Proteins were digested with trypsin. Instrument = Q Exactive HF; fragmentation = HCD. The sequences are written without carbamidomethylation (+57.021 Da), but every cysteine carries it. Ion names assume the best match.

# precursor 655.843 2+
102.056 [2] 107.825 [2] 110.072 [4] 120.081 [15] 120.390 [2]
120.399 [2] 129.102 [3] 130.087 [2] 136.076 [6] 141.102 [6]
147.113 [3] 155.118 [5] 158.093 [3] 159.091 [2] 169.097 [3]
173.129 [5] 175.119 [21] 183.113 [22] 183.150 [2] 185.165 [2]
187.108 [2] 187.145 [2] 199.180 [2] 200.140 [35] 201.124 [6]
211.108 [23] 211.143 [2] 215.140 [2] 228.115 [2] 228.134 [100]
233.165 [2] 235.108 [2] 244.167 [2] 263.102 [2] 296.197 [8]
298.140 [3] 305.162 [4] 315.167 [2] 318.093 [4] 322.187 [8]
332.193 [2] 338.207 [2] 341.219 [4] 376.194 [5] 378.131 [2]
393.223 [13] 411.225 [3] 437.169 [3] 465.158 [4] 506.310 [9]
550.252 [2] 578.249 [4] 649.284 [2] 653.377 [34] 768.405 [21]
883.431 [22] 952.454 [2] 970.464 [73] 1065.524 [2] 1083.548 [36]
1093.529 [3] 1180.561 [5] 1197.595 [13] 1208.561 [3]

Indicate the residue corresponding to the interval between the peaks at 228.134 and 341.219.
With a residue mass of 113.084, leucine or isoleucine (L/I) matches the gap of 113.085.

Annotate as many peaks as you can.
ion	m/z
b2+	228.134
y8+	970.464
y9+	1083.548
a2+	200.140
y5+	653.377
b2-NH3+	211.108
internal IS-H2O	183.113
y7+	883.431
y6+	768.405
y1+	175.119
F immonium	120.081
y3+	393.223
y10+	1197.595
y4+	506.310
y2+	322.187
internal IS	201.124
y10-NH3+	1180.561
y3-NH3+	376.194
internal IS-CO	173.129
y2-NH3+	305.162
internal SDD	318.093
b3+	341.219
y1-NH3+	158.093
b4-NH3+	411.225
y8-H2O+	952.454
internal NIS	315.167
internal DDF	378.131
internal DF	263.102
internal DF-CO	235.108

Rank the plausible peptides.
  INISDDFLAFR [very strong]

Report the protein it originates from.
Probable mannose-6-phosphate isomerase (ZK632.4, P34650, Caenorhabditis elegans), residues 386 to 396.

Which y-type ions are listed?
y1, y2, y3, y4, y5, y6, y7, y8, y9 and y10.